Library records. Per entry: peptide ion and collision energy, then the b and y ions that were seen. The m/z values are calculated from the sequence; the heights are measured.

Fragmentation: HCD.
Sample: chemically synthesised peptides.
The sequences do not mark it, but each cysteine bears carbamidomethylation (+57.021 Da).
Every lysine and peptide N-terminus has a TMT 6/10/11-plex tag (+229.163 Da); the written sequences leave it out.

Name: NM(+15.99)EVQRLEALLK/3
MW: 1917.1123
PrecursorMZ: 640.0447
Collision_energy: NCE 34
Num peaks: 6
376.276 999 y1
489.360 999 y2
502.263 500 b6 2+
623.327 500 b8 2+
649.922 999 y9 2+
673.481 999 y4

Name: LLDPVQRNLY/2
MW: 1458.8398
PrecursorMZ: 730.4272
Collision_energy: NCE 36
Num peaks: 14
343.254 140 b1
456.338 70 b2
526.327 50 b7 2+
565.309 30 y4
571.365 679 b3
583.348 50 b8 2+
639.890 30 b9 2+
668.418 50 b4
693.368 20 y5
767.486 100 b5
889.489 999 y7
895.545 30 b6
1004.516 40 y8
1117.600 50 y9

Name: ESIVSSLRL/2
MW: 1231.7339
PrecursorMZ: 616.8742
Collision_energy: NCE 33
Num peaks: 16
132.102 50 y1
288.203 60 y2
359.213 420 b1
401.287 50 y3
446.245 180 b2
488.319 50 y4
551.327 999 b8 2+
559.329 360 b3
575.351 110 y5
658.397 380 b4
674.420 190 y6
745.429 200 b5
787.504 100 y7
832.461 300 b6
874.536 330 y8
945.545 120 b7

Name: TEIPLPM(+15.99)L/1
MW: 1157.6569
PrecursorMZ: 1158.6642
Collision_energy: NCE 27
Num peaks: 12
279.137 10 y2
331.218 20 b1
376.190 380 y3
460.260 240 b2
489.274 10 y4
573.345 999 b3
586.327 300 y5
670.397 90 b4
699.411 40 y6
783.481 929 b5
880.534 20 b6
1027.570 60 b7